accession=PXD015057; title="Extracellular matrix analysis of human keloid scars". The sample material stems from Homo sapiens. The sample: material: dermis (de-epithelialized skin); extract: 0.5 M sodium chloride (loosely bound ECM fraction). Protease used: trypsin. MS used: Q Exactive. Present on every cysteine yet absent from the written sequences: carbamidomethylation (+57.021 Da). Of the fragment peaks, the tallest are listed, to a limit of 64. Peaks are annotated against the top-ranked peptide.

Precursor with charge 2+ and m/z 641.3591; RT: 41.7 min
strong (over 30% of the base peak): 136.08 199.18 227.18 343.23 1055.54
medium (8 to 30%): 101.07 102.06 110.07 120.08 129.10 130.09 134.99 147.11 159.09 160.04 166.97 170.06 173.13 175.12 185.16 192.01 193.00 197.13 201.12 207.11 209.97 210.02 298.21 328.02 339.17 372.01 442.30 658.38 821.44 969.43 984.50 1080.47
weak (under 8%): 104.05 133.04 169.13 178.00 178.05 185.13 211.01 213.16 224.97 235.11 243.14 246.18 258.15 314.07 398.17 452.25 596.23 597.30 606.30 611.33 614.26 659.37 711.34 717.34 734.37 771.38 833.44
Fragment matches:
* 199.18 = a2
* 343.23 = y3
* 227.18 = b2
* 136.08 = imm Y
* 1055.54 = y9
* 129.10 = y1-H2O
* 147.11 = y1
* 821.44 = y7
* 298.21 = b3
* 658.38 = y6
* 207.11 = internal AY-CO
* 984.50 = y8
* 442.30 = y4
* 130.09 = y1-NH3
* 102.06 = imm E
* 197.13 = internal VP
* 169.13 = internal VP-CO
* 235.11 = internal AY
* 185.13 = internal IA
* 398.17 = internal AYY
* 246.18 = y2
Likeliest peptide: LIAYYSEVPVK 99%
Cleavages seen: 8 of 10
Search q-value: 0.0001
Source protein: Matrix-remodeling-associated protein 5 (MXRA5, Q9NR99)
Protein positions: 380-390